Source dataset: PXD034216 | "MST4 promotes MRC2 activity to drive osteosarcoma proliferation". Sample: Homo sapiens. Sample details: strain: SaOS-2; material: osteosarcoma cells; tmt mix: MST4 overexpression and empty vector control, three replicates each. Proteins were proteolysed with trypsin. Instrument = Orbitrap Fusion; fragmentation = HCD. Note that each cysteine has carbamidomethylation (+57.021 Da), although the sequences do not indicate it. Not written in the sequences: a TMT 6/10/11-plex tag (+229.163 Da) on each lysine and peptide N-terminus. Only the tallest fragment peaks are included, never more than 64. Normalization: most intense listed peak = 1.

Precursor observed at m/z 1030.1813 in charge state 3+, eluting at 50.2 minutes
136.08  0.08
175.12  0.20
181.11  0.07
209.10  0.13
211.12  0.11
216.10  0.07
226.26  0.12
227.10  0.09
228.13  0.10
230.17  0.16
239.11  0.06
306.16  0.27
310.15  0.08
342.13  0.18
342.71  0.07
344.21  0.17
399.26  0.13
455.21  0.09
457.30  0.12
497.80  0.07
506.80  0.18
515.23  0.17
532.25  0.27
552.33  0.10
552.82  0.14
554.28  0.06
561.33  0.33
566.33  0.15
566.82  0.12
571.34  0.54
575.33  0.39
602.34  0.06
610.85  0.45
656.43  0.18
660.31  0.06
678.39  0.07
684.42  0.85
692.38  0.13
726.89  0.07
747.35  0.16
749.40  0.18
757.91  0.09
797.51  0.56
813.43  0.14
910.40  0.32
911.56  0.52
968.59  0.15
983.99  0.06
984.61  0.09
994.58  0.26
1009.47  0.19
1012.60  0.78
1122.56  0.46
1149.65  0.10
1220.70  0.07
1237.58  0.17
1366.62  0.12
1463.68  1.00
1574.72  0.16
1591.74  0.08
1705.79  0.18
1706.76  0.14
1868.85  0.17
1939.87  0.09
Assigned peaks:
ion	m/z
y1	175.12
y2	306.16
y4	532.25
y5	660.31
y6	747.35
y7	910.40
y8	1009.47
y9	1122.56
y10	1237.58
y11	1366.62
y12	1463.68
y13	1591.74
y14	1705.79
y15	1868.85
y16	1939.87
b1	344.21
b2	457.30
b3	571.34
b4	684.42
b5	797.51
b7	1012.60
b8	1149.65
b8 2+	575.33
b9	1220.70
b9 2+	610.85
b10 2+	692.38
b11 2+	749.40
b12 2+	813.43
b15 2+	983.99
y4-NH3	515.23
y13-NH3	1574.72
b7-H2O	994.58
b8-H2O 2+	566.33
b8-NH3 2+	566.82
b9-NH3 2+	602.34
a4	656.43
int. HA-CO	181.11
int. HA	209.10
int. TH-CO	211.12
int. NT	216.10
int. PE	227.10
int. LN	228.13
int. TH	239.11
int. THA	310.15
int. PED	342.13
int. PEDL	455.21
int. PEDLV	554.28
imm Y	136.08
cleaved tag	230.17
Assignment: NLNIINTHAYNQPEDLVYSQPEMR (confident, 99%)
Mods: only the fixed ones; Elemental formula: C132[13C]4H211N36[15N]O43S; Precursor error: -2.1 ppm; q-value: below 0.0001; From protein: Tyrosine-protein phosphatase non-receptor type 14 (PTPN14, Q15678); Precursor neutral mass: 3087.522 Da; Stretches of unproven order: N6-T7, P21-E22